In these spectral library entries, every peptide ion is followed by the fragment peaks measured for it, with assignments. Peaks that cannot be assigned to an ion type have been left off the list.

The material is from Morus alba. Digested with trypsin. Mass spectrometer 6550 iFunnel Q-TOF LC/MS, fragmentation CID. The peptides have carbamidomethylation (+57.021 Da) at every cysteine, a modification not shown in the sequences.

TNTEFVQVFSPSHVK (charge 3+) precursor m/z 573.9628
70.064 [22%] (imm(P)), 72.079 [100%] (imm(V)), 74.059 [17%] (y1²⁺), 84.043 [9%] (imm(E-H2O)), 101.071 [22%] (imm(Q)),
120.079 [41%] (imm(F)), 216.097 [34%] (b2), 567.319 [9%] (y5), 567.958 [11%] (p-H2O³⁺), 593.257 [10%] (b5),
637.854 [11%] (y11²⁺), 654.362 [19%] (y6), 801.424 [13%] (y7), 900.490 [9%] (y8)
Reliability: 0.99

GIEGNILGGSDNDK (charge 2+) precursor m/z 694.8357
102.053 [40%] (imm(E)), 143.117 [71%] (a2), 171.112 [20%] (b2), 262.143 [17%] (y2), 300.153 [17%] (b3),
359.157 [20%] (y3-NH3), 443.221 [16%] (a5), 454.189 [16%] (b5-NH3), 471.216 [15%] (b5), 567.273 [70%] (b6-NH3),
584.298 [19%] (b6), 609.775 [32%] (y12²⁺), 635.267 [38%] (y6), 669.386 [16%] (a7), 680.357 [19%] (b7-NH3),
692.284 [100%] (y7), 697.378 [21%] (b7), 754.392 [13%] (b8), 805.370 [58%] (y8), 918.447 [29%] (y9),
1089.507 [45%] (y11), 1218.550 [39%] (y12)
Reliability: 0.99

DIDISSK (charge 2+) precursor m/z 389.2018
86.095 [6%] (imm(L/I)), 88.038 [3%] (a1), 129.101 [5%] (y1-H2O), 201.122 [100%] (a2), 229.117 [21%] (b2),
234.146 [4%] (y2), 321.173 [7%] (y3), 344.147 [7%] (b3), 434.261 [5%] (y4), 549.286 [50%] (y5)
Reliability: 0.90